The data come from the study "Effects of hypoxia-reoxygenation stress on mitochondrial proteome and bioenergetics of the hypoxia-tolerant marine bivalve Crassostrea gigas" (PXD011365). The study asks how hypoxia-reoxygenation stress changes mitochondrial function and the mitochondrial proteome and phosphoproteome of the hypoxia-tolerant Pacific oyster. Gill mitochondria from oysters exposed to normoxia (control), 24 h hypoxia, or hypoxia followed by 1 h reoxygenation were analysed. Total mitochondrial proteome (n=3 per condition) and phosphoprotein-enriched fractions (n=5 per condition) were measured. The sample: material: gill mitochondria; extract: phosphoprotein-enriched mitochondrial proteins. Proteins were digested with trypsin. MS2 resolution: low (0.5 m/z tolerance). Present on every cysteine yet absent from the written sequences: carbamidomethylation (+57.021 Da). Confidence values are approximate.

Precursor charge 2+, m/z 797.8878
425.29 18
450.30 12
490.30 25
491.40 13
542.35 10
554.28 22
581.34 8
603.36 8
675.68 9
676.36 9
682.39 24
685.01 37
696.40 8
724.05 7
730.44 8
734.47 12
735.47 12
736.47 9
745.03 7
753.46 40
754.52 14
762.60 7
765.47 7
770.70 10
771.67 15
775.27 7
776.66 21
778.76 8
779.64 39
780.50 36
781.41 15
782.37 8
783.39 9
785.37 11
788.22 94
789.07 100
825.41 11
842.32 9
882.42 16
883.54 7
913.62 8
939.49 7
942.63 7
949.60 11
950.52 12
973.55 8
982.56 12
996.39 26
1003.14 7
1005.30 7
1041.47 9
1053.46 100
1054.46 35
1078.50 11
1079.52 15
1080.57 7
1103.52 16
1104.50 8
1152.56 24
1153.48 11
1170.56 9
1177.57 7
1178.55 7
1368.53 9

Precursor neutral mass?
1593.761 Da, calculated as (m/z − 1.00728) × 2.

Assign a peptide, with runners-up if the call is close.
LLSEVGNEAQESYR
Confidence: 0.99

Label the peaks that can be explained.
425.29 [b4-H2O or y3] | 542.35 [b5] | 554.28 [y4] | 581.34 [b6-H2O] | 682.39 [y5] | 685.01 [y12²⁺] | 696.40 [b7-NH3] | 753.46 [y6] | 754.52 [y6 M+1] | 789.07 [precursor-H2O²⁺] | 825.41 [b8-NH3] | 842.32 [b8] | 882.42 [y7] | 883.54 [y7 M+1] | 913.62 [b9] | 996.39 [y8] | 1041.47 [b10] | 1053.46 [y9] | 1054.46 [y9 M+1] | 1152.56 [y10] | 1153.48 [y10 M+1] | 1170.56 [b11] | 1368.53 [y12]

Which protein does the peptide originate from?
Metabotropic glutamate receptor 5 (CGI_10015635, K1QUD4), residues 349 to 362 (shared; other genes: 2).